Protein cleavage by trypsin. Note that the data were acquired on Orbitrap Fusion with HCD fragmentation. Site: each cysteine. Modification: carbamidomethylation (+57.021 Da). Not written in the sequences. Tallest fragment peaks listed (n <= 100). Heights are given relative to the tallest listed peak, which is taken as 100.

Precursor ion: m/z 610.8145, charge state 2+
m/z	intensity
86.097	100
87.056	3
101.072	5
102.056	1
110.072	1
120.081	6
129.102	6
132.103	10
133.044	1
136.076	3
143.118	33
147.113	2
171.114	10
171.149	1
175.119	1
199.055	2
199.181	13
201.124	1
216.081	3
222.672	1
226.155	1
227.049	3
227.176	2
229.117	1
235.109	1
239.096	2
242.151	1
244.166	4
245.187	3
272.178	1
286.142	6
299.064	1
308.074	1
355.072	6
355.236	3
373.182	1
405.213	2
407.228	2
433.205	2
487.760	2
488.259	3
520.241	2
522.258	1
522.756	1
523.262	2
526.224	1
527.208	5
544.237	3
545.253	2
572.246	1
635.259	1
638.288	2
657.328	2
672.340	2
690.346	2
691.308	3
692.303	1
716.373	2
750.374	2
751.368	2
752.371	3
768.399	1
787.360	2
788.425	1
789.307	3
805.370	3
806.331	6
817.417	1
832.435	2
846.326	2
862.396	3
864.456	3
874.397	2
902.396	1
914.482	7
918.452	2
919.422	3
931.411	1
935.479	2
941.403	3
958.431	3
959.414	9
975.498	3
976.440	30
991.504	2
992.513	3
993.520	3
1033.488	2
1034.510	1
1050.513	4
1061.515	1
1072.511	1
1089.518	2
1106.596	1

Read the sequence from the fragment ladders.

Converting the precursor at m/z 610.8145 (2+) to neutral mass gives 1219.614 Da.

Series: y; read from: C-terminus; start: water plus a proton (19.018):
y1 132.103: +113.085 = L/I
y2 245.187: +113.084 = L/I
y? 788.425: +543.238 = an open gap
y? 935.479: +147.054 = F
y? 1050.513: +115.034 = D
From the final y ion to the whole peptide (MH+): 170.11 = a mass that would fit A + V, or G + L/I

The b series is read from the N-terminus and starts from a proton (1.007):
b2 171.114: +170.107 = a mass that would fit A + V, or G + L/I
b3 286.142: +115.028 = D
b4 433.205: +147.063 = F
b6 690.346: +257.141 = a mass that would fit E + K, or R + T
b7 805.370: +115.024 = D
b8 862.396: +57.026 = G
b9 976.440: +114.044 = N
b10 1089.518: +113.078 = L/I
The whole peptide (MH+ - H2O) lies 113.09 above the last b ion, matching L/I

Combined: [170.107 Da]DF[257.141 Da]DGNLL. These steps give only the mass of each gap. Read L as L or I.

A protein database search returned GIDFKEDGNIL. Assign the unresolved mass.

- GI: calculated 170.106, observed 170.107
- KE: calculated 257.138, observed 257.141
The whole peptide comes to 1219.608 Da, against 1219.614 measured.

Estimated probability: 99%
Peak assignments:
86.097: L/I immonium
87.056: N immonium
102.056: E immonium
120.081: F immonium
132.103: y1+
143.118: a2+
171.114: b2+
201.124: int. ID-CO
227.176: y2-H2O+
229.117: int. ID
245.187: y2+
286.142: b3+
405.213: a4+
433.205: b4+
520.241: int. DFKE
545.253: b10++
672.340: b6-H2O+
690.346: b6+
787.360: b7-H2O+
788.425: y7+
805.370: b7+
862.396: b8+
918.452: y8-NH3+
935.479: y8+
958.431: b9-H2O+
959.414: b9-NH3+
976.440: b9+
1033.488: y9-NH3+
1050.513: y9+
1072.511: b10-NH3+
1089.518: b10+